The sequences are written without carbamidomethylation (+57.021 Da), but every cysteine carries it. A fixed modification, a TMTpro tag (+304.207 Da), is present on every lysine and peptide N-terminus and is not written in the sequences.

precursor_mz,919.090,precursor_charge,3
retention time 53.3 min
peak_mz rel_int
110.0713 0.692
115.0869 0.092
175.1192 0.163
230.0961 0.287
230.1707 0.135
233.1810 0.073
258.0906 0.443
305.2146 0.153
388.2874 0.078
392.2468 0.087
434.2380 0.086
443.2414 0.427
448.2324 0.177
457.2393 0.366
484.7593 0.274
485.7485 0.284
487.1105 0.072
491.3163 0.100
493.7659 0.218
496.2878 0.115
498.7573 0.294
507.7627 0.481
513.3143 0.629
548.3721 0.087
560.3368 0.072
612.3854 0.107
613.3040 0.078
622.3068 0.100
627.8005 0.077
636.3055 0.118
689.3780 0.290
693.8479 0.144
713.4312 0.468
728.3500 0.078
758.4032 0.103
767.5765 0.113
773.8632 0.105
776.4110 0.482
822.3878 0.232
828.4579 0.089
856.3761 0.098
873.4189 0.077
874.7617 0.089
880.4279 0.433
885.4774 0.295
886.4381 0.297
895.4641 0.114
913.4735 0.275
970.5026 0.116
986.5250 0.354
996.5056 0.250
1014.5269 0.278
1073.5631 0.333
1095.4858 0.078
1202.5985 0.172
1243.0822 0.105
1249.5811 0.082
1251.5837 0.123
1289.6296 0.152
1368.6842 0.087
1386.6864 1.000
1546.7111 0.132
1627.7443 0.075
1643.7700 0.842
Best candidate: SVS(ph)ESHTPCPSESTGDTVPLQR
Posterior probability: 90%
Other possibilities: SVSES(ph)HTPCPSESTGDTVPLQR (5%)
Same sequence; the site is what is uncertain.
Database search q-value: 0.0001
Protein: TBC1 domain family member 22A (Tbc1d22a, Q8R5A6)
Residues: 142-163
Neutral mass: 2754.248 Da
Order not shown by the fragments: S3-T7, P19-Q21
Peak assignments (first sequence):
110.0713 Imm-H
175.1192 y1
230.0961 internal PC-CO
258.0906 internal PC
305.2146 cleaved tag
392.2468 b1
434.2380 y8-H2O++
443.2414 y8++
457.2393 b6-H3PO4++
484.7593 y9-H2O++
491.3163 b2
493.7659 y9++
496.2878 y4-NH3
507.7627 b7-H3PO4++
513.3143 y4
560.3368 b3-H3PO4
612.3854 y5
636.3055 b9-H3PO4++
689.3780 b4-H3PO4
693.8479 y13++
713.4312 y6
728.3500 b11-H3PO4++
773.8632 y14++
776.4110 b5-H3PO4
822.3878 y15++
828.4579 y7
856.3761 b5-H2O
885.4774 y8
886.4381 prec-H3PO4+++
913.4735 b6-H3PO4
986.5250 y9
1014.5269 b7-H3PO4
1073.5631 y10
1202.5985 y11
1289.6296 y12
1368.6842 y13-H2O
1386.6864 y13
1546.7111 y14
1643.7700 y15

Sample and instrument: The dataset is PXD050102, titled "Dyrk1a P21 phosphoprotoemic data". Source species: Mus musculus. The sample: material: whole brain; time: postnatal day 21; extract: phosphopeptide immunoaffinity enrichment. Proteins were digested with trypsin. The spectra come from Orbitrap Fusion, and fragmentation was by HCD.